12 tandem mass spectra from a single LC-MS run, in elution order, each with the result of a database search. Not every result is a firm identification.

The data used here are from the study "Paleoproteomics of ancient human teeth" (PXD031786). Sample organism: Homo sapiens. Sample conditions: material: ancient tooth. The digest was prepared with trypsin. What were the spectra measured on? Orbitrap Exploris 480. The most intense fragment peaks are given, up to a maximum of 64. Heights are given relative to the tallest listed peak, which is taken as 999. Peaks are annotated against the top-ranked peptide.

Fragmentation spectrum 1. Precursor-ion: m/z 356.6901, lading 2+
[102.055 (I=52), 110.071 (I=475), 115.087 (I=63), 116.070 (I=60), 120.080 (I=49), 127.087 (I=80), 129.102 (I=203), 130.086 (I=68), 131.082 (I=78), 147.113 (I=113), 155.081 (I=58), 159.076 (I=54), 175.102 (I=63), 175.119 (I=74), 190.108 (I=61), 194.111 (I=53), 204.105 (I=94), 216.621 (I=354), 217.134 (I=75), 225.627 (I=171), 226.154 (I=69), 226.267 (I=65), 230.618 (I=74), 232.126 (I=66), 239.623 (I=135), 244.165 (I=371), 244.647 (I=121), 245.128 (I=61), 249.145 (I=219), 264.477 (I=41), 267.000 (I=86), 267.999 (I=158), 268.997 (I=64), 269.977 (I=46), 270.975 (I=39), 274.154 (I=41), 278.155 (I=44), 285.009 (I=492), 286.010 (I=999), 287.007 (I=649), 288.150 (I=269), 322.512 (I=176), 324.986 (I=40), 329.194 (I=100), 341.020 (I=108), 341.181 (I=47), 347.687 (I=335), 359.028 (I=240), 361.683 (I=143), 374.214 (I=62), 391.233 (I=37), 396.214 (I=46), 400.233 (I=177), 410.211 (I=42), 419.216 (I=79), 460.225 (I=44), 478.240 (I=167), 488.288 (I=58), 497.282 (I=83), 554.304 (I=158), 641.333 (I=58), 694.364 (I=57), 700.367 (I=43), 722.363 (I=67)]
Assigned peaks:
mz,ion
131.082,a2
159.076,b2
175.119,y1
249.145,y5^2
329.194,y3
347.687,precursor-H2O^2
400.233,y4
497.282,y5
554.304,y6
641.333,y7
First choice: ASGPAGPR
Confidence: 0.90
Source protein: Collagen alpha-1(I) chain (COL1A1, P02452)
Residues: 1134-1141
Species: Homo sapiens
Measured neutral mass: 711.366 Da

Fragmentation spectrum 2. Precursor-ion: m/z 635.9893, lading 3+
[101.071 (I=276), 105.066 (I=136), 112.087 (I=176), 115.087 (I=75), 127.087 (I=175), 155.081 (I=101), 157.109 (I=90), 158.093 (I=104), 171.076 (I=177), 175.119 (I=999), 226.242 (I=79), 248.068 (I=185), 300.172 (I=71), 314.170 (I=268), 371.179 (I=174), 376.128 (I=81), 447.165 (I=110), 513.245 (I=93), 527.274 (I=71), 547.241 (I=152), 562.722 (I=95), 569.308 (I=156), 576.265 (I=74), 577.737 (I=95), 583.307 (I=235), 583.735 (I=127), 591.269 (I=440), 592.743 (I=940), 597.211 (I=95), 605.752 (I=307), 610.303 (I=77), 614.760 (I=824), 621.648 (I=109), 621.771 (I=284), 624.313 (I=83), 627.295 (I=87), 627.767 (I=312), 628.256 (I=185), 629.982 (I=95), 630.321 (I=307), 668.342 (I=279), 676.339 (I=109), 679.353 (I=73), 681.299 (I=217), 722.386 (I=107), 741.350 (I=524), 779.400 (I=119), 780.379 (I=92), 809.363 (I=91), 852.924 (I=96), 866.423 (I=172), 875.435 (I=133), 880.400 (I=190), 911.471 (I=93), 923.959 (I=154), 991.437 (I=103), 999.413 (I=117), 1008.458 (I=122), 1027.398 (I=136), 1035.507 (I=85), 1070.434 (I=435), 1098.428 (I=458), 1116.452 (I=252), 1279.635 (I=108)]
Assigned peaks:
mz,ion
112.087,imm R-NH3
157.109,y1-H2O
158.093,y1-NH3
175.119,y1
314.170,b6^2
371.179,y7^2
583.307,b12^2
610.303,b6-NH3
629.982,precursor-H2O^3
630.321,precursor-NH3^3
668.342,b14^2
741.350,y7
779.400,b8-H2O
780.379,b8-NH3
866.423,b18^2
875.435,y18^2
1035.507,b11-NH3
1279.635,y13
First choice: RGARGEP[+15.9949]GPTGLP[+15.9949]GPP[+15.9949]GER
Confidence: 0.35
Other contenders: anything else (0.65)
Measured neutral mass: 1904.946 Da

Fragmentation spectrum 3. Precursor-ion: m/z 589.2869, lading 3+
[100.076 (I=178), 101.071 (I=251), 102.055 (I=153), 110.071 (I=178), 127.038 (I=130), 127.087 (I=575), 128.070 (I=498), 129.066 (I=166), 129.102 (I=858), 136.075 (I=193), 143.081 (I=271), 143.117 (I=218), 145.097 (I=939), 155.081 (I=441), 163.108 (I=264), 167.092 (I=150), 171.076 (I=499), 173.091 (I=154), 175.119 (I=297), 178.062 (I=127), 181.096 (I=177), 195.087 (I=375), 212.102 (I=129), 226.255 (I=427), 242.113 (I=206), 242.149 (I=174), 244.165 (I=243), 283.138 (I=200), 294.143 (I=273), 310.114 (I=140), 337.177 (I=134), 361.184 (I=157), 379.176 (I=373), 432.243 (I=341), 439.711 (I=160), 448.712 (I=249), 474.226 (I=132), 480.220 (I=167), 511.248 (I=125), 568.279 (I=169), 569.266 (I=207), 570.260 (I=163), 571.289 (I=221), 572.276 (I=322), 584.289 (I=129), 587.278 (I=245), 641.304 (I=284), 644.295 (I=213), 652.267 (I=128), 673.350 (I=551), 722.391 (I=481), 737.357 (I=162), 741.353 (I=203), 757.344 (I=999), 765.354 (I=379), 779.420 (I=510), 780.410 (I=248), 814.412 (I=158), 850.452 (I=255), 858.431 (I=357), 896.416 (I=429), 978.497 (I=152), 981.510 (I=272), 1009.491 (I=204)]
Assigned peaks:
mz,ion
101.071,a2
102.055,imm E
129.066,b2
175.119,y1
181.096,y3^2
294.143,y5^2
361.184,y3
379.176,y7^2
439.711,b10-H2O^2
448.712,b10^2
474.226,y4
569.266,y5-H2O
570.260,y5-NH3
584.289,b6
587.278,y5
641.304,b7
644.295,y6
741.353,y15^2
757.344,y7
896.416,b10
981.510,a11
1009.491,b11
First choice: GARGEP[+15.9949]GPTGLP[+15.9949]GP[+15.9949]P[+15.9949]GER
Confidence: 0.70
Other contenders: anything else (0.30)
Measured neutral mass: 1764.839 Da

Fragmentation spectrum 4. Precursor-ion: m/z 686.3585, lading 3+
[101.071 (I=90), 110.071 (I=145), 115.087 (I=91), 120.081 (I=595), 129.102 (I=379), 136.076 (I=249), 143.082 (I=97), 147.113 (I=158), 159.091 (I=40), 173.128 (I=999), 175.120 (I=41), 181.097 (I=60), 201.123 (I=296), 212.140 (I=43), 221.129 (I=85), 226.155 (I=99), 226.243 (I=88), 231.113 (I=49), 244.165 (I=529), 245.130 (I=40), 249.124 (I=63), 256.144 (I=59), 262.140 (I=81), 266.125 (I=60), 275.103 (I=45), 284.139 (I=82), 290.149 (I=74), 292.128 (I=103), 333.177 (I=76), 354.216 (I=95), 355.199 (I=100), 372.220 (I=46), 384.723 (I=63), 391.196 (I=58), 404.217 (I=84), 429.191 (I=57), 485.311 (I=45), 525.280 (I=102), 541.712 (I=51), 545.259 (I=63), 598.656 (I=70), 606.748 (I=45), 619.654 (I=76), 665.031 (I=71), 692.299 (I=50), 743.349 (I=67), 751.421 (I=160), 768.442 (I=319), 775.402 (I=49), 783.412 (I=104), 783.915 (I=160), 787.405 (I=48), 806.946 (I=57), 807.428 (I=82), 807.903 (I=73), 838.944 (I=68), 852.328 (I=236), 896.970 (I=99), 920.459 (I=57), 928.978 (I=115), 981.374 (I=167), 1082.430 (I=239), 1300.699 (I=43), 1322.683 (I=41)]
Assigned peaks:
mz,ion
101.071,imm Q
110.071,imm H
129.102,y1-H2O
136.076,imm Y
147.113,y1
159.091,imm W
173.128,a2
201.123,b2
226.155,y2-H2O
244.165,y2
256.144,int. PW-CO
266.125,int. QH
284.139,int. PW
292.128,int. YQ
354.216,y3-H2O
355.199,y3-NH3
372.220,y3
384.723,y6^2
391.196,int. VYQ
429.191,int. YQH
485.311,y4
525.280,int. PWIQ
619.654,y14^3
751.421,y6-NH3
768.442,y6
783.412,y12^2
783.915,y12^2 13C
838.944,y13-NH3^2
920.459,y14-NH3^2
928.978,y14^2
1300.699,y10
1322.683,b11-CH4SO
First choice: TVYQHQKAM[+15.9949]K[+58.0055]PWIQPK
Confidence: 0.40
Other contenders: TVYQHQK[+58.0055]AM[+15.9949]KPWIQPK (0.30); anything else (0.30)
Too few site-determining ions to place the modification firmly.
Measured neutral mass: 2056.054 Da

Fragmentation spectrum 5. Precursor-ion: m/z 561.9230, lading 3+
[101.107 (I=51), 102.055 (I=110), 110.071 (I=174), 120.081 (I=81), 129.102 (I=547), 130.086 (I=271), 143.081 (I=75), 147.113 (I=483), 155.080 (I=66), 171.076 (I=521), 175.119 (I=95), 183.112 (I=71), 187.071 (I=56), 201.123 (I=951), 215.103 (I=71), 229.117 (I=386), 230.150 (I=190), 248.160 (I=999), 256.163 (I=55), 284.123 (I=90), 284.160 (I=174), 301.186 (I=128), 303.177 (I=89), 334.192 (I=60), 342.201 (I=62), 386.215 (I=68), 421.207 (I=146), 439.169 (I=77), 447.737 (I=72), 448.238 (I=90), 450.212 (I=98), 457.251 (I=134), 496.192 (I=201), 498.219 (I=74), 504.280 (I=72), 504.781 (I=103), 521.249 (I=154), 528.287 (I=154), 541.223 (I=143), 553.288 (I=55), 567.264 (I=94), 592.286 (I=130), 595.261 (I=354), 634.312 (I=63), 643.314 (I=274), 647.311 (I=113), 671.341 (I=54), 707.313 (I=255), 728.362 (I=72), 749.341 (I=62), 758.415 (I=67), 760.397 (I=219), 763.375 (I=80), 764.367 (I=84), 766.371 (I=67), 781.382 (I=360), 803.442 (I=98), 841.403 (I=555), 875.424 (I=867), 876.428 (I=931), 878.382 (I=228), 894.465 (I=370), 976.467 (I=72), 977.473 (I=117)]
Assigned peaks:
mz,ion
110.071,imm H
175.119,y1
303.177,y3
386.215,y4-CH4SO
439.169,b3
450.212,y4
457.251,y5-CH4SO
496.192,b4
521.249,y5
528.287,y6-CH4SO
567.264,a5
592.286,y6
595.261,b5
643.314,y7-CH4SO
707.313,y7
749.341,b7
878.382,b8
First choice: DWHGVPGQ[+0.9840]VDAAM[+15.9949]AGR
Confidence: 0.90
Source protein: Vitronectin (VTN, P04004)
Residues: 338-353
Species: Homo sapiens
Measured neutral mass: 1682.747 Da

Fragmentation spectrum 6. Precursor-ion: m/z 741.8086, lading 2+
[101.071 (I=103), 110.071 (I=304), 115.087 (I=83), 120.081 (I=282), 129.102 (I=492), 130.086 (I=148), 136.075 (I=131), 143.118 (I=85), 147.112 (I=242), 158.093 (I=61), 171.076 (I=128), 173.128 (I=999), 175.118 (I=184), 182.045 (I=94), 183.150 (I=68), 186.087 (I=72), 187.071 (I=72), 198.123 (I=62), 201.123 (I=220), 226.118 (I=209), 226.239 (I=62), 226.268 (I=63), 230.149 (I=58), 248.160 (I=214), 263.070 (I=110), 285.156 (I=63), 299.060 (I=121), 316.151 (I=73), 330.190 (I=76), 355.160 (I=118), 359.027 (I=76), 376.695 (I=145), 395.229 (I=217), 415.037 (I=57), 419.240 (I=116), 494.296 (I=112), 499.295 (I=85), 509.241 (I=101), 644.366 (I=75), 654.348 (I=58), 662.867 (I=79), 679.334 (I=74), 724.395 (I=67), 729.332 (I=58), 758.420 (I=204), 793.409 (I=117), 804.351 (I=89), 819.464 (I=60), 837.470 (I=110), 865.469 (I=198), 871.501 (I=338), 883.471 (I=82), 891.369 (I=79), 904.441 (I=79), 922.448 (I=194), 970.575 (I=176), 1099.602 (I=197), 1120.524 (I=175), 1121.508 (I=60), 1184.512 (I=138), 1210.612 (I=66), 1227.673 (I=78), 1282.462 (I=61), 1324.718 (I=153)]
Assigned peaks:
mz,ion
120.081,imm F
129.102,y1-H2O
130.086,y1-NH3
147.112,y1
173.128,a2
201.123,b2
230.149,y2-H2O
248.160,y2
316.151,b3
395.229,y3
494.296,y4
724.395,y6
793.409,y7-H3PO4
922.448,y8-H3PO4
1184.512,y10-H3PO4
First choice: TVDM[+15.9949]ES[+79.9663]TEVFTK
Confidence: 0.60
Other contenders: TVDM[+15.9949]EST[+79.9663]EVFTK (0.40)
Too few site-determining ions to place the modification firmly.
Source protein: Alpha-S2-casein (CSN1S2, P02663)
Residues: 153-164
Species: Bos taurus
Measured neutral mass: 1481.603 Da

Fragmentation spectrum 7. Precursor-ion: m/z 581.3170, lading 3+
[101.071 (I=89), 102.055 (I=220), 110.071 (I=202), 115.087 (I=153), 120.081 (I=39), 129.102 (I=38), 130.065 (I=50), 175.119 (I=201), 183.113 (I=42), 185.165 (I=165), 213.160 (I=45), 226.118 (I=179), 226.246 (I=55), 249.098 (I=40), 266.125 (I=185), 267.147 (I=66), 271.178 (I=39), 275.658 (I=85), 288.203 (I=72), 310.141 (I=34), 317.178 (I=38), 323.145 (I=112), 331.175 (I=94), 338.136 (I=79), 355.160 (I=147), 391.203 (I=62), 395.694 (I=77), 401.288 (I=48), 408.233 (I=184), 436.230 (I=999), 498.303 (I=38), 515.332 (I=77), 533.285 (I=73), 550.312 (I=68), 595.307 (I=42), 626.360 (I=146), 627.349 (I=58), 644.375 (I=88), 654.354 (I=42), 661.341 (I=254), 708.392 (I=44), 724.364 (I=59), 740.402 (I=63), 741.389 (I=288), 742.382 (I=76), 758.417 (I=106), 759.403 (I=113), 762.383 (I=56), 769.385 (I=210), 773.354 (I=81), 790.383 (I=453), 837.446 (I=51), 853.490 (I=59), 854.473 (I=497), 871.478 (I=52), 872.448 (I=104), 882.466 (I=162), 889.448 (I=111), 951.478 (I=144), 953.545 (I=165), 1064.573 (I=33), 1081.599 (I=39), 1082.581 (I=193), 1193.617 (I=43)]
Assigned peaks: none made
First choice: no peptide assigned
Measured neutral mass: 1740.929 Da

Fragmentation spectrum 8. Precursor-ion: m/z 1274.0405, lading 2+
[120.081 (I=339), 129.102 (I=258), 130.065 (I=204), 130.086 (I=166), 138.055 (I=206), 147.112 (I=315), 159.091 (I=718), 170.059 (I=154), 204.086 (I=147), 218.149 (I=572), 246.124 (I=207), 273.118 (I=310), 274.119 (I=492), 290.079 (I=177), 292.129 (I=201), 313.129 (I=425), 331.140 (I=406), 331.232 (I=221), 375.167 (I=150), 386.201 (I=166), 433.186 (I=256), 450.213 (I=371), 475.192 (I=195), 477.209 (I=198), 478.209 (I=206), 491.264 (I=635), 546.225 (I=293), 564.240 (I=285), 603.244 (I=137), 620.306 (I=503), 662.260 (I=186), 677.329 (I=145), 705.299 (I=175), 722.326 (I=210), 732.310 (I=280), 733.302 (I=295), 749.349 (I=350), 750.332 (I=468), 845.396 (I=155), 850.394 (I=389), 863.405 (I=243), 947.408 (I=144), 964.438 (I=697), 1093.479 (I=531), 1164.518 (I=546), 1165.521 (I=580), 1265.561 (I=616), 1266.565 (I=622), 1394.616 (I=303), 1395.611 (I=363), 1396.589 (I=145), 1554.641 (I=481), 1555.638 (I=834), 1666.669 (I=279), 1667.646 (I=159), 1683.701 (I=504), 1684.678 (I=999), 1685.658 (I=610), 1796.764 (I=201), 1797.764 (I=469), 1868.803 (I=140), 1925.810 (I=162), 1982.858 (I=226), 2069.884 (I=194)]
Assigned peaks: none made
First choice: none found
Measured neutral mass: 2546.066 Da

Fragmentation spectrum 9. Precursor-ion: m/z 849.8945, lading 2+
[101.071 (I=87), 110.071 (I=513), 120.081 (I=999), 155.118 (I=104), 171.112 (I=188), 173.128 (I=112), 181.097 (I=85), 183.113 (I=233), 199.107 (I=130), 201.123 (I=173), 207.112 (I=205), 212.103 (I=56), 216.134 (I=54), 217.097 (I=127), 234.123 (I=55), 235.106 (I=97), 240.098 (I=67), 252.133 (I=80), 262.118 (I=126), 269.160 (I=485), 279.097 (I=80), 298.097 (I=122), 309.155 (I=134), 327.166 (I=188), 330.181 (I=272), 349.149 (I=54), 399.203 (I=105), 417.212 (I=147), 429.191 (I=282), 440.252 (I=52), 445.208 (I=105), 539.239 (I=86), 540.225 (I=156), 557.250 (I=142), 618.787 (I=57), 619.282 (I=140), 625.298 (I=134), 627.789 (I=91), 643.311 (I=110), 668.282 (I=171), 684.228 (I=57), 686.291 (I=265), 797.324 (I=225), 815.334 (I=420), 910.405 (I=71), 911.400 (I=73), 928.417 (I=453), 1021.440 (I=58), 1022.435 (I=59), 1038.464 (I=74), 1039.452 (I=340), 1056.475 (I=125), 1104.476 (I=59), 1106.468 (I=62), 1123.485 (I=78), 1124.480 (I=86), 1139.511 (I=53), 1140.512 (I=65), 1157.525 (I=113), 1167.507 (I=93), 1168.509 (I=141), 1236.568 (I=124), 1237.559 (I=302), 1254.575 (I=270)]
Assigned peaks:
mz,ion
101.071,imm Q
110.071,imm H
120.081,imm F
171.112,int. PT-CO
173.128,a2
181.097,int. PT-H2O
183.113,b2-H2O
199.107,int. PT
201.123,b2
207.112,int. SF-CO
217.097,int. SF-H2O
235.106,int. SF
269.160,y2
298.097,int. C[+57.0215]H
309.155,int. PTQ-H2O
327.166,int. PTQ
330.181,b3-H2O
417.212,a4
429.191,y3
440.252,int. PTQL
445.208,b4
539.239,y4-H2O
540.225,y4-NH3
557.250,y4
618.787,y10-H2O^2
619.282,y10-NH3^2
625.298,b6-H2O
627.789,y10^2
643.311,b6
668.282,y5-H2O
686.291,y5
797.324,y6-H2O
815.334,y6
910.405,y7-H2O
911.400,y7-H2O 13C
928.417,y7
1038.464,y8-H2O
1039.452,y8-NH3
1056.475,y8
1139.511,y9-H2O
1140.512,y9-H2O 13C
1157.525,y9
1236.568,y10-H2O
1237.559,y10-NH3
1254.575,y10
First choice: LSFN[-17.0265]PTQLEEQC[+57.0215]HI
Confidence: 0.75
Other contenders: anything else (0.25)
Measured neutral mass: 1697.774 Da

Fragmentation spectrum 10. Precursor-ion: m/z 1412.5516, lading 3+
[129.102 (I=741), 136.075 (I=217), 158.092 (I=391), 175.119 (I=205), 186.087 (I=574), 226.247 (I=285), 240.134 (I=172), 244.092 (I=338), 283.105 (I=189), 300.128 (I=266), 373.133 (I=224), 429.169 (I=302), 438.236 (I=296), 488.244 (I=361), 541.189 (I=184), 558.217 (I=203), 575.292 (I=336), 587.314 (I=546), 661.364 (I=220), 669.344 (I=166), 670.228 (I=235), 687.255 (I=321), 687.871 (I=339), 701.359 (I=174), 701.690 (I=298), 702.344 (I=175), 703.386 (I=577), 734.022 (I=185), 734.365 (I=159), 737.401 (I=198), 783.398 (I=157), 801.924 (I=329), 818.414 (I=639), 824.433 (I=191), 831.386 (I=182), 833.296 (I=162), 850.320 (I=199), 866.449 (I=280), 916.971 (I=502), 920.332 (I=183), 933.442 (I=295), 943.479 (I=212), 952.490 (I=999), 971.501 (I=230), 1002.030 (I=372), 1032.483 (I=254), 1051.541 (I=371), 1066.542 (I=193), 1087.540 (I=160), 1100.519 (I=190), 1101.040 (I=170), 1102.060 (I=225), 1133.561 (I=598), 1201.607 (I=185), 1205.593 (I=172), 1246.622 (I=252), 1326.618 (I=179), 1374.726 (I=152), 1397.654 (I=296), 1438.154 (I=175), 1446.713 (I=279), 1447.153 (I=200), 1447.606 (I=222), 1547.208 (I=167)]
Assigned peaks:
mz,ion
129.102,y1-H2O
136.075,imm Y
158.092,a2
186.087,b2
244.092,int. NE
283.105,b3-NH3
300.128,b3
373.133,int. NEE
429.169,b4
438.236,y3
541.189,b5-NH3
558.217,b5
575.292,y4
670.228,b6-NH3
687.255,b6
687.871,y11^2
703.386,y5
737.401,y12^2
801.924,y13^2
818.414,y6
833.296,b7-NH3
850.320,b7
866.449,y14^2
916.971,y15^2
920.332,b8-NH3
933.442,y7
943.479,y16-H2O^2
952.490,y16^2
1002.030,y17^2
1066.542,y18^2
1102.060,y19^2
1133.561,y9
1246.622,y10
1374.726,y11
First choice: NANEEEYSIGS[+79.9663]S[+79.9663]S[+79.9663]EES[+79.9663]AEVATEEVKITVDDKHYQK
Confidence: 0.30
Other contenders: NANEEEYS[+79.9663]IGS[+79.9663]S[+79.9663]S[+79.9663]EESAEVATEEVKITVDDKHYQK (0.25); NANEEEYS[+79.9663]IGS[+79.9663]S[+79.9663]SEES[+79.9663]AEVATEEVKITVDDKHYQK (0.15); NANEEEYS[+79.9663]IGS[+79.9663]SS[+79.9663]EES[+79.9663]AEVATEEVKITVDDKHYQK (0.10); anything else (0.20)
Too few site-determining ions to place the modification firmly.
Measured neutral mass: 4234.633 Da

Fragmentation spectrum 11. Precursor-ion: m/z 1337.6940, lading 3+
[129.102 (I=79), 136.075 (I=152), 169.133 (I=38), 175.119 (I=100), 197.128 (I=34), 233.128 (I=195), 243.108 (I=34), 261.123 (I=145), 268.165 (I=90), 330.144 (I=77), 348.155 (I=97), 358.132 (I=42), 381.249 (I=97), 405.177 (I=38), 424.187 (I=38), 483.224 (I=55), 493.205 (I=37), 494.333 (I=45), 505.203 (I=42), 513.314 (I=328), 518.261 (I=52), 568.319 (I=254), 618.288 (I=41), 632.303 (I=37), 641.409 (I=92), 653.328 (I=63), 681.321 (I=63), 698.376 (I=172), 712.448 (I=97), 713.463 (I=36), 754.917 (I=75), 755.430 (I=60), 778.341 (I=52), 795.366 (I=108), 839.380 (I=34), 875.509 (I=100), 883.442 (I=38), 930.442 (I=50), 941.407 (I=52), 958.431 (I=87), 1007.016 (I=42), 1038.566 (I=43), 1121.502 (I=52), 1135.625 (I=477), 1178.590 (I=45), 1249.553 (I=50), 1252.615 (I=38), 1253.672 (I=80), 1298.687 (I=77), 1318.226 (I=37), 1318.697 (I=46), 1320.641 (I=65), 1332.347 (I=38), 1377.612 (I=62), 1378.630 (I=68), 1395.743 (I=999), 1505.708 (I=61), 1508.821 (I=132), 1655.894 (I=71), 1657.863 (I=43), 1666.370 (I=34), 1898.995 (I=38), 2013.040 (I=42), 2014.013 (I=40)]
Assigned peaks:
mz,ion
136.075,imm Y
169.133,int. PV-CO
175.119,y1
197.128,int. PV
233.128,a2
261.123,b2
268.165,int. PVA
330.144,b3-H2O
348.155,b3
381.249,int. PVAL
405.177,int. PSYG
424.187,int. YPY
493.205,b4-H2O
494.333,int. PVALI
505.203,int. NN[+0.9840]QF
513.314,y5
518.261,int. PSYGL
568.319,y10^2
632.303,int. PSYGLN
641.409,y6
653.328,a6
681.321,b6
698.376,y12^2
712.448,y7
754.917,y13^2
778.341,b7-NH3
795.366,b7
875.509,y8
941.407,b8-NH3
958.431,b8
1007.016,y17^2
1038.566,y9
1121.502,b9
1135.625,y10
1178.590,b20^2
1249.553,b10
1253.672,y22^2
1298.687,y11
1377.612,b11
1395.743,y12
1505.708,b12
1508.821,y13
1655.894,y14
1898.995,y16
2013.040,y17
First choice: YPSYGLNYYQQKPVALINN[+0.9840]QFLPYPYYAKPAAVR
Confidence: 0.45
Other contenders: YPSYGLNYYQQKPVALINNQ[+0.9840]FLPYPYYAKPAAVR (0.30); YPSYGLNYYQQKPVALIN[+0.9840]NQFLPYPYYAKPAAVR (0.20)
Too few site-determining ions to place the modification firmly.
Source protein: Kappa-casein (CSN3, P02668)
Residues: 56-89
Species: Bos taurus
Measured neutral mass: 4010.060 Da

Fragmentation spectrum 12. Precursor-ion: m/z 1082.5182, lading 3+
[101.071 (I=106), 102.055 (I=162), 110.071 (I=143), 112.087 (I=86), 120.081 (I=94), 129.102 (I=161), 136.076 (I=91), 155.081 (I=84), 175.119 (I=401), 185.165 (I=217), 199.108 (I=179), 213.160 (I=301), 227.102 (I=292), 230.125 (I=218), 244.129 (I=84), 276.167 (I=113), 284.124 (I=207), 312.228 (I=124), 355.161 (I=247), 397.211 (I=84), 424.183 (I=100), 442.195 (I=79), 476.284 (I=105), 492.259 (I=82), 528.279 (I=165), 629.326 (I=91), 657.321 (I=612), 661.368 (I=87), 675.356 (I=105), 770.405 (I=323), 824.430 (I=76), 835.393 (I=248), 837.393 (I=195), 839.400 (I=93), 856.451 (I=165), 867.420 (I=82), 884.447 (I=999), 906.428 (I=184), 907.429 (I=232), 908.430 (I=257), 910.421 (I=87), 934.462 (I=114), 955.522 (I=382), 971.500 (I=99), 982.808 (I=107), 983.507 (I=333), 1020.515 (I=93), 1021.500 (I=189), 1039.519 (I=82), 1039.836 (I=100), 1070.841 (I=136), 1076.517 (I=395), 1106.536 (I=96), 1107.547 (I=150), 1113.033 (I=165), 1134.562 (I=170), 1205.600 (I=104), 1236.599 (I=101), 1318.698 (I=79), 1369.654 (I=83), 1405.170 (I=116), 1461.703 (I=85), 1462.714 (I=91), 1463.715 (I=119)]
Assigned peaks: none made
First choice: no peptide assigned
Measured neutral mass: 3244.533 Da